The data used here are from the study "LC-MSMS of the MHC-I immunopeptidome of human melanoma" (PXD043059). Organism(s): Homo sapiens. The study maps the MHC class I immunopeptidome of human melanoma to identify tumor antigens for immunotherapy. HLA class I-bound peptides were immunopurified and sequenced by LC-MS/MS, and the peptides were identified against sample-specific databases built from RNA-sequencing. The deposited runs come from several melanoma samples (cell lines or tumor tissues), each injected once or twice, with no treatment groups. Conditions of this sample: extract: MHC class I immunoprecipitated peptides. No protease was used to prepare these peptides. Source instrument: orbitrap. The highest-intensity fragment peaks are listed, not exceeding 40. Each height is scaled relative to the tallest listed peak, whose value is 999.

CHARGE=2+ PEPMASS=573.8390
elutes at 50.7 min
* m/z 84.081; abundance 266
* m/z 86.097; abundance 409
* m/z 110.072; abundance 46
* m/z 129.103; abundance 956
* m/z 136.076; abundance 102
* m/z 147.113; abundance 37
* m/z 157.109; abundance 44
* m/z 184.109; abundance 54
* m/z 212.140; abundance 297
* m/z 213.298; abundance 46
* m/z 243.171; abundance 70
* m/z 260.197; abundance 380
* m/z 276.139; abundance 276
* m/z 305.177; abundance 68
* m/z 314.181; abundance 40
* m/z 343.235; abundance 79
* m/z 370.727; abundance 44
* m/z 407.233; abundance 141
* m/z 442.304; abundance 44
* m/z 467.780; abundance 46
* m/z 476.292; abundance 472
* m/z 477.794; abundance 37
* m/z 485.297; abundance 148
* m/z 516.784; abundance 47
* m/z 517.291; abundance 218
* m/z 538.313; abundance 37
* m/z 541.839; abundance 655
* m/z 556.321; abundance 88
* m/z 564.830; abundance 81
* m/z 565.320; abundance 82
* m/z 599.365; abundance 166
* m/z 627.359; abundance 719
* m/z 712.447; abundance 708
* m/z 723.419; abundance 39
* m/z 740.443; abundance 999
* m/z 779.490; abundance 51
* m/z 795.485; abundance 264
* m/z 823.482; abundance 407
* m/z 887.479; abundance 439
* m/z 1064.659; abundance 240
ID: RLAAGSAIM[Oxidation]KL
Match confidence: 90%
Mods: oxidation on M9
Molecular formula: C49H91N15O14S
Share of listed intensity explained: 63%
Bonds covered: 4 of 10
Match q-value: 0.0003
Taxon: Homo sapiens
Order not fixed by the main ion series: R1-S6, K10-L11
Fragment matches: 84.08 immonium K-NH3, 86.10 immonium L/I, 243.17 y2-NH3, 260.20 y2, 305.18 b7-H2O²⁺, 314.18 b7²⁺, 343.24 y3-CH4SO, 370.73 b8²⁺, 407.23 y3, 538.31 b6-H2O, 541.84 p-CH4SO²⁺, 556.32 b6, 564.83 p-H2O²⁺, 565.32 p-NH3²⁺, 599.37 a7, 627.36 b7, 712.45 a8, 723.42 b8-NH3, 740.44 b8, 823.48 b9-CH4SO, 887.48 b9